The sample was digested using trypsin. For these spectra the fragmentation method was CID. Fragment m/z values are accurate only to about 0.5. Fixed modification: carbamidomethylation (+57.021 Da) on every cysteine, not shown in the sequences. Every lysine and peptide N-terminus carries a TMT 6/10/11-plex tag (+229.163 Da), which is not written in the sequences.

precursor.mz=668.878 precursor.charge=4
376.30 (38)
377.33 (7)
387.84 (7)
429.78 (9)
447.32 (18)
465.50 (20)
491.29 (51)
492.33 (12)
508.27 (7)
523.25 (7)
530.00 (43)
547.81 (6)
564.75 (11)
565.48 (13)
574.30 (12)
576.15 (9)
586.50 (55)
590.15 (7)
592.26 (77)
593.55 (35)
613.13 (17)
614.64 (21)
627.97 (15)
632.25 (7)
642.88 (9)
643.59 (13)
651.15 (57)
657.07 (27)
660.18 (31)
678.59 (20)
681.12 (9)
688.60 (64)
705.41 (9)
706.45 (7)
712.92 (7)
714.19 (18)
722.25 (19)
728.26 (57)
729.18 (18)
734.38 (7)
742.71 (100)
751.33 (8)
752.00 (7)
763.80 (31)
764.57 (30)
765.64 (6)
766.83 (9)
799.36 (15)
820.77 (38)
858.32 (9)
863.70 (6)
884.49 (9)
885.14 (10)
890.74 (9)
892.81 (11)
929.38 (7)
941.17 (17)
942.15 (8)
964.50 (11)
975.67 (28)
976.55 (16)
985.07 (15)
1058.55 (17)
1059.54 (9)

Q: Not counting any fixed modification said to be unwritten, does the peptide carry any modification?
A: No, nothing to report.

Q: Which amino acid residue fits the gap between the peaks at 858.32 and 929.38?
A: A difference of 71.06 is observed; it matches alanine (A), residue mass 71.04.

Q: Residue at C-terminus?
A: That is lysine (K).

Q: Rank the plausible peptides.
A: LQEEEAELQQVLQLSLTDK
Estimated confidence: very strong

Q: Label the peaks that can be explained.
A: y1 at 376.30, y1 13C at 377.33, y2 at 491.29, y2 13C at 492.33, y3-H2O or y8++ at 574.30, y3 at 592.26, y4 at 705.41, y11++ at 751.33, b11++ at 763.80, b12++ at 820.77, b5 at 858.32, b13++ at 884.49, b6 at 929.38, b14++ at 941.17, b15-H2O++ at 975.67, b7 at 1058.55, b7 13C at 1059.54

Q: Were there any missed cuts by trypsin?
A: Zero.